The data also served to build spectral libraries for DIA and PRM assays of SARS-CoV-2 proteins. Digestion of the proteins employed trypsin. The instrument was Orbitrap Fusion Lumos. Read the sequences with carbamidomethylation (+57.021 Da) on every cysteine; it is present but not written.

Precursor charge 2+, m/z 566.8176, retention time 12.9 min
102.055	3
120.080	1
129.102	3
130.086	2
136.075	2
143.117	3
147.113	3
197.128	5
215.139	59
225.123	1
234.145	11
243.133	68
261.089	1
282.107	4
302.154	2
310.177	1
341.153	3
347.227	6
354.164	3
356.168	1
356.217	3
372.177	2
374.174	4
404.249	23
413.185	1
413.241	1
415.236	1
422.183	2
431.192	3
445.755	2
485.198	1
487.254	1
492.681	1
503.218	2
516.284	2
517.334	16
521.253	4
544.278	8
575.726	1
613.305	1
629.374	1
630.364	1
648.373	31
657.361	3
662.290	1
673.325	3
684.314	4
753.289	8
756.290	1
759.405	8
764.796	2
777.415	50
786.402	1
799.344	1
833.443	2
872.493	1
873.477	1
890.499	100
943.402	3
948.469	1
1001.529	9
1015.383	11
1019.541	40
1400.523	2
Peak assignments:
- y1, 147.113
- y2, 234.145
- y3, 347.227
- y4, 404.249
- y5, 517.334
- y6, 648.373
- y7, 777.415
- y8, 890.499
- y8^2+, 445.755
- y9, 1019.541
- b2, 243.133
- b3, 356.217
- b7, 786.402
- y1-H2O, 129.102
- y1-NH3, 130.086
- y6-H2O, 630.364
- y7-H2O, 759.405
- y8-H2O, 872.493
- y8-NH3, 873.477
- y9-H2O, 1001.529
- b2-H2O, 225.123
- a2, 215.139
- int EM, 261.089
- int MLG, 302.154
- int EIE-H2O, 354.164
- int EIE, 372.177
- int IEM, 374.174
- int MLGL, 415.236
- int EMLG, 431.192
- int IEML, 487.254
- int EIEM, 503.218
- immonium E, 102.055
Peptide: IEIEMLGLSK
Estimated confidence: 99%
Modifications: none | Molecular formula: C50H89N11O16S | Bond coverage: 9 of 9 | Measured neutral mass: 1131.621 Da